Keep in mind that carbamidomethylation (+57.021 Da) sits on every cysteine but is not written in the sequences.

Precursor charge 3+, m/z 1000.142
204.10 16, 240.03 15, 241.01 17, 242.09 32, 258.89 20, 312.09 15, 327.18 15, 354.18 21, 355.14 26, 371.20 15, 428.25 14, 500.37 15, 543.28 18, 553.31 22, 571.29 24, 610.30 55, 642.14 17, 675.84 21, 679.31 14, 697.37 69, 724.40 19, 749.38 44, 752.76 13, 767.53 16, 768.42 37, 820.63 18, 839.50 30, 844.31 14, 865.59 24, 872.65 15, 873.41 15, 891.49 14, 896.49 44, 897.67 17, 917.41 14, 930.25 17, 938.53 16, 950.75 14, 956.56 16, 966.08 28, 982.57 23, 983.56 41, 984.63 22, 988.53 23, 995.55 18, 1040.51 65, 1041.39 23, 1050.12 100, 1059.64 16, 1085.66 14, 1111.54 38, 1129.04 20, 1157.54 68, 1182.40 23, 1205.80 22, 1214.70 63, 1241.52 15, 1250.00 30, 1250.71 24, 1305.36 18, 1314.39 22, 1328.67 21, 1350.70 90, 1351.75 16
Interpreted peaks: 355.14: y3 | 610.30: y6 | 697.37: y7 | 768.42: y8 | 839.50: y9 | 896.49: y10 | 983.56: y11 | 1040.51: y12 | 1111.54: y13 | 1350.70: y16 | 675.84: y16 2+ | 966.08: y21 2+ | 1050.12: y23 2+ | 1085.66: y24 2+ | 1129.04: y25 2+ | 1157.54: y26 2+ | 1214.70: y27 2+ | 1250.00: y28 2+ | 1314.39: y29 2+ | 500.37: b4 | 571.29: b5 | 241.01: b2-H2O | 354.18: b3-H2O | 553.31: b5-H2O | 543.28: a5 | 724.40: b7-H2O or y24 3+ | 897.67: y10 isotope | 984.63: y11 isotope | 1041.39: y12 isotope | 1351.75: y16 isotope
Best match: EELQANGSAPAADK(+8.01)EEPAAAGSGAASPSAAEK(+8.01)
Estimated confidence: secure, 99%
Modifications: a heavy SILAC label on K14 and a heavy SILAC label on K32
Formula: C110[13C]12H196N32[15N]4O51
Calculated monoisotopic mass: 2997.4134 Da
Backbone bonds with an ion: 18 of 31
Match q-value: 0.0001
Protein match: Myristoylated alanine-rich C-kinase substrate (MARCKS, P29966)
Organism: Homo sapiens
Precursor neutral mass: 2997.404 Da

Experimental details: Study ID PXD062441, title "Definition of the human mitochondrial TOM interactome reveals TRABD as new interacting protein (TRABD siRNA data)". Organism(s): Homo sapiens. Sample conditions: strain: HEK293 Flp-In T-REx; material: whole cell lysate; medium: SILAC DMEM high glucose with 10% dialyzed FBS; time: 72 h after siRNA transfection; silac mix: TRABD siRNA versus non-targeting siRNA. Enzyme: trypsin. The instrument in this experiment was Orbitrap Ascend; ions were fragmented by HCD. Fragments were measured at unit resolution, so match them within 0.5 m/z.